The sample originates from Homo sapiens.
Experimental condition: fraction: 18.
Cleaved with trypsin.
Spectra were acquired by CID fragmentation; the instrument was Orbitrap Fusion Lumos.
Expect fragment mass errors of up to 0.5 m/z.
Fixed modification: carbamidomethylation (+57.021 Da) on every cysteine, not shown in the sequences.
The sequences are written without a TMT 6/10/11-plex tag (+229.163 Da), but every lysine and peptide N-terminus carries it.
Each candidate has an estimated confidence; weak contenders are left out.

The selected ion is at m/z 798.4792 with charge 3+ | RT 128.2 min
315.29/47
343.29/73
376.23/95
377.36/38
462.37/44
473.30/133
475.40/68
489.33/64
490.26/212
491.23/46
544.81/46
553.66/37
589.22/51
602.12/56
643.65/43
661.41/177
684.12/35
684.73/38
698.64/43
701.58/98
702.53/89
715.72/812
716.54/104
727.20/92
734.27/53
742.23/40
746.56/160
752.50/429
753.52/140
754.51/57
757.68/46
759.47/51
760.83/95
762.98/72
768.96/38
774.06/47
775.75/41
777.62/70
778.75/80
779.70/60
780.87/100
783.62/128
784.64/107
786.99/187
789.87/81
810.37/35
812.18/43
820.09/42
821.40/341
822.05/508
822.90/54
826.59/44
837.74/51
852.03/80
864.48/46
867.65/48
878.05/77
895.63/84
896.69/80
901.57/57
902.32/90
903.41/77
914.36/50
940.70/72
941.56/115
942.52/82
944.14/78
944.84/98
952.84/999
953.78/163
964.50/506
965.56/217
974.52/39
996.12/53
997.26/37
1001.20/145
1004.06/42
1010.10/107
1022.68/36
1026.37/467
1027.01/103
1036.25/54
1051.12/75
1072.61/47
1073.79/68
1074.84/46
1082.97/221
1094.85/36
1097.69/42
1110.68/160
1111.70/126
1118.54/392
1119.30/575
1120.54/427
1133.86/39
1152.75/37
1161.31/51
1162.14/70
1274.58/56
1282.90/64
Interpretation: LFPQLLMKPDYNVK [secure, 99%]
PTMs: only the fixed ones; Formula: C105[13C]12H188N21[15N]3O26S; Monoisotopic mass: 2392.4161 Da; Mass error: -0.1 ppm; Intensity explained: 41%; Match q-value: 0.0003; Protein match: Protein FAM135A (FAM135A, Q9P2D6); Location: 803-816; Residues whose order the peaks leave open: P3-L5, P9-D10, Y11-N12
Ion assignments: [(315.29, "a(1)"), (343.29, "b(1)"), (376.23, "y(1)"), (475.40, "y(2)"), (490.26, "b(2)"), (491.23, "b(2) iso1"), (661.41, "y(7)²⁺"), (715.72, "b(8)²⁺"), (727.20, "y(8)²⁺"), (752.50, "y(4)"), (753.52, "y(4) iso1"), (783.62, "y(9)²⁺"), (821.40, "b(10)²⁺"), (941.56, "b(6)"), (942.52, "b(6) iso1"), (952.84, "y(12)²⁺"), (964.50, "y(6)"), (965.56, "y(6) iso1"), (1026.37, "y(13)²⁺"), (1072.61, "b(7)")]